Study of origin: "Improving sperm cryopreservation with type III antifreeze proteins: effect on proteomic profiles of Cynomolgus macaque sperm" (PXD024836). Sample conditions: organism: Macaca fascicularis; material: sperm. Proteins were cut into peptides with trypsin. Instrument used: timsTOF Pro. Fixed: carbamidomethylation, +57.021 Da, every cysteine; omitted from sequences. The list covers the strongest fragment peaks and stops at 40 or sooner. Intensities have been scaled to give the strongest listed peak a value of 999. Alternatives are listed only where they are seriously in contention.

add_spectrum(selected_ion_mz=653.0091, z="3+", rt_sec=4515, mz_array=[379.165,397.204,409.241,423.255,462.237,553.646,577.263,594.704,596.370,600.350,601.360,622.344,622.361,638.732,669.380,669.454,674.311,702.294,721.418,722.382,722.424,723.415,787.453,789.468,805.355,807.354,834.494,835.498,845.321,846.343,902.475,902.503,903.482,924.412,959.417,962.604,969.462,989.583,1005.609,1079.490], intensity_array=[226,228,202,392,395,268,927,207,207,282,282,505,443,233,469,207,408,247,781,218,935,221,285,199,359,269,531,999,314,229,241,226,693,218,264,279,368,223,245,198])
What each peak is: y3 (423.255) | y5 (622.361) | y6 (721.418) | y7 (834.494) | y8 (1005.609) | b4 (462.237) | b5 (577.263) | b6 (674.311) | b7 (805.355) | y7-NH3²⁺ (409.241)
Assignment: HLPNDPMFK[Carbamyl]LVAQLYK
Reliability: 90%
Other contenders: none found
Modified residues: carbamylation on K9
Calculated monoisotopic mass: 1956.0291 Da
Intensity explained: 32%
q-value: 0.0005
Residues whose order the peaks leave open: H1-N4, A12-Q13, L14-K16